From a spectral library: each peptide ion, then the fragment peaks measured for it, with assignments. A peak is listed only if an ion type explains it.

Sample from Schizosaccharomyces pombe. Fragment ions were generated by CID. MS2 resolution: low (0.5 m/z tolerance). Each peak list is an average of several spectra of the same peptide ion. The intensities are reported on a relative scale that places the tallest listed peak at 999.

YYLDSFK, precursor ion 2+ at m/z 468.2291
mz 299.1 i 499 label a2;
mz 327.0 i 220 label b2;
mz 381.3 i 54 label y3;
mz 440.2 i 29 label b3;
mz 459.0 i 120 label prec-18(2+);
mz 496.3 i 95 label y4;
mz 497.4 i 19 label y4 M+1;
mz 555.3 i 22 label b4;
mz 609.3 i 999 label y5;
mz 610.3 i 178 label y5 M+1;
mz 772.4 i 83 label y6;
mz 773.6 i 25 label y6 M+1
Est. probability: 95%

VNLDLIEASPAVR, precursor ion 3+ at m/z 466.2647
mz 214.2 i 127 label b2;
mz 221.7 i 262 label y4(2+) or b4(2+);
mz 334.9 i 114 label b6(2+);
mz 365.3 i 215 label y7(2+);
mz 421.8 i 103 label y8(2+);
mz 434.9 i 300 label b8(2+);
mz 442.3 i 999 label y4 or b4;
mz 478.4 i 336 label b9(2+) or y9(2+);
mz 526.8 i 147 label b10(2+) or y10-18(2+);
mz 529.3 i 440 label y5;
mz 536.0 i 89 label y10(2+);
mz 555.4 i 344 label b5;
mz 556.5 i 84 label b5 M+1;
mz 592.5 i 287 label y11(2+);
mz 600.4 i 254 label y6;
mz 668.4 i 322 label b6;
mz 669.4 i 79 label b6 M+1;
mz 729.5 i 177 label y7;
mz 797.4 i 303 label b7
Est. probability: 99%

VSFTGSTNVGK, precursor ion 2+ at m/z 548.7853
mz 204.2 i 54 label y2;
mz 316.1 i 53 label b3-18;
mz 417.2 i 124 label b4-18 or y4;
mz 435.2 i 143 label b4;
mz 446.9 i 210 label y9-18(2+);
mz 455.9 i 391 label y9(2+);
mz 474.2 i 34 label b5-18;
mz 490.4 i 104 label y10-18(2+);
mz 499.3 i 83 label y10(2+);
mz 518.3 i 85 label y5;
mz 539.6 i 999 label prec-18(2+);
mz 605.3 i 146 label y6;
mz 644.4 i 30 label y7-18;
mz 662.4 i 532 label y7;
mz 663.3 i 69 label y7 M+1;
mz 763.4 i 363 label y8;
mz 764.5 i 74 label y8 M+1;
mz 776.4 i 32 label b8-18;
mz 875.4 i 67 label b9-18;
mz 910.5 i 283 label y9;
mz 911.5 i 63 label y9 M+1;
mz 950.6 i 28 label b10
Est. probability: 99%

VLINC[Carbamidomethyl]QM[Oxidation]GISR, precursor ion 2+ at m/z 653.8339
mz 213.1 i 118 label b2;
mz 244.2 i 102 label y2-18;
mz 262.2 i 365 label y2;
mz 432.4 i 162 label y4;
mz 491.4 i 399 label y8(2+);
mz 547.8 i 648 label y9(2+);
mz 579.5 i 167 label y5;
mz 600.2 i 159 label b5;
mz 604.5 i 262 label y10(2+);
mz 644.6 i 999 label prec-18(2+);
mz 707.4 i 187 label y6;
mz 867.2 i 387 label y7;
mz 875.3 i 90 label b7;
mz 981.4 i 879 label y8;
mz 982.5 i 331 label y8 M+1;
mz 1045.7 i 300 label b9;
mz 1046.6 i 130 label b9 M+1;
mz 1094.7 i 311 label y9
Est. probability: 99%

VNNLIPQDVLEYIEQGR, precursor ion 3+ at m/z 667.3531
mz 232.0 i 24 label y2;
mz 441.4 i 42 label b4;
mz 489.3 i 137 label y4;
mz 497.4 i 26 label b9(2+);
mz 504.2 i 36 label y8(2+);
mz 537.4 i 118 label b5-17;
mz 602.3 i 53 label y5;
mz 700.2 i 109 label b12(2+);
mz 724.0 i 999 label y12(2+);
mz 756.4 i 160 label b13(2+);
mz 765.4 i 51 label y6;
mz 780.7 i 87 label y13(2+)
Est. probability: 99%

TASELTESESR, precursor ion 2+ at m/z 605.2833
mz 262.2 i 143 label y2;
mz 371.2 i 94 label b4-18;
mz 391.2 i 72 label y3;
mz 474.2 i 34 label a5;
mz 478.2 i 335 label y4;
mz 479.2 i 83 label y4 M+1;
mz 484.2 i 159 label b5-18;
mz 485.3 i 70 label b5-18 M+1;
mz 502.2 i 120 label b5;
mz 519.3 i 143 label y9(2+);
mz 585.2 i 41 label b6-18;
mz 596.1 i 999 label prec-18(2+);
mz 708.3 i 621 label y6;
mz 709.4 i 201 label y6 M+1;
mz 732.2 i 61 label b7;
mz 819.3 i 51 label b8;
mz 821.4 i 268 label y7;
mz 822.4 i 109 label y7 M+1;
mz 930.4 i 49 label b9-18;
mz 948.3 i 38 label b9;
mz 1037.5 i 294 label y9;
mz 1038.5 i 99 label y9 M+1
Est. probability: 99%